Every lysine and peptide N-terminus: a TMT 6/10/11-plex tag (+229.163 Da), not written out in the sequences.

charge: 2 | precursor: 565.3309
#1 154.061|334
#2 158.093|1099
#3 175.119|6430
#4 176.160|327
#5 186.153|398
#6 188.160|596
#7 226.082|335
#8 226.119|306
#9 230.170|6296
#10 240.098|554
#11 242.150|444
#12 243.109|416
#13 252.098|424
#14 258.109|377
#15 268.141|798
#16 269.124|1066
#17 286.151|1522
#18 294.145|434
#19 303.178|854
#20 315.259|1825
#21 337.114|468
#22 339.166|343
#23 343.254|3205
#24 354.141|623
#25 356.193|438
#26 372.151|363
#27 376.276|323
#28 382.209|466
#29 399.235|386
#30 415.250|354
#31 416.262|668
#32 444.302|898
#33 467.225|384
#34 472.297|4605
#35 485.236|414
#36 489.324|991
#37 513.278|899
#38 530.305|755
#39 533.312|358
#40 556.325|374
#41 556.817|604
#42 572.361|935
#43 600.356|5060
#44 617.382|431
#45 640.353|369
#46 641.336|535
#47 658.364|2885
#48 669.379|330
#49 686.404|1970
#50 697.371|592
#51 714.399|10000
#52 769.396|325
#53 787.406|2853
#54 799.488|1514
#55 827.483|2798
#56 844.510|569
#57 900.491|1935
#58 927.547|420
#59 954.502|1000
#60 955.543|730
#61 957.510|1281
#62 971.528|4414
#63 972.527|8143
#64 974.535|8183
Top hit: LEQNLQR
Match confidence: 0.99
Theoretical neutral mass: 1128.6454 Da; Mass error: +1.6 ppm; Backbone bonds with an ion: 6 of 6; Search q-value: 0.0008; Protein: Uncharacterized protein, isoform D (CG15655, Q9W2L7); Location: 145-151; Taxon: Drosophila melanogaster; Precursor neutral mass: 1128.647 Da; Order not fixed by the main ion series: none
Interpreted peaks:
158.09  y1-NH3
175.12  y1
230.17  cleaved tag
240.10  int(EQ-H2O)
242.15  int(LQ)
243.11  int(QN)
258.11  int(EQ)
286.15  y2-NH3
303.18  y2
315.26  a1
343.25  b1
354.14  int(EQN-H2O)
356.19  int(QNL)
372.15  int(EQN)
399.24  y3-NH3
416.26  y3
444.30  a2
472.30  b2
485.24  int(EQNL)
513.28  y4-NH3
530.31  y4
556.33  precursor-H2O++
556.82  precursor-NH3++
572.36  a3
600.36  b3
641.34  y5-NH3
658.36  y5
686.40  a4
697.37  b4-NH3
714.40  b4
769.40  y6-H2O
787.41  y6
799.49  a5
827.48  b5
927.55  a6
955.54  b6

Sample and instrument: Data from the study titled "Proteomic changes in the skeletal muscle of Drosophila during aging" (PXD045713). Sample species: Drosophila melanogaster. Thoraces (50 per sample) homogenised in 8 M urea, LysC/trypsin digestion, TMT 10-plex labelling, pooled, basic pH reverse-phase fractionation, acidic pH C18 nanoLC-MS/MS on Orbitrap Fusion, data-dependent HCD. Sample conditions: run type: fraction series; strain: w1118; material: thorax (skeletal muscle), male; mixed conditions: age 1 week and 8 weeks; fraction: 13. Digest: trypsin. Instrument: Orbitrap Fusion (fragmentation by HCD).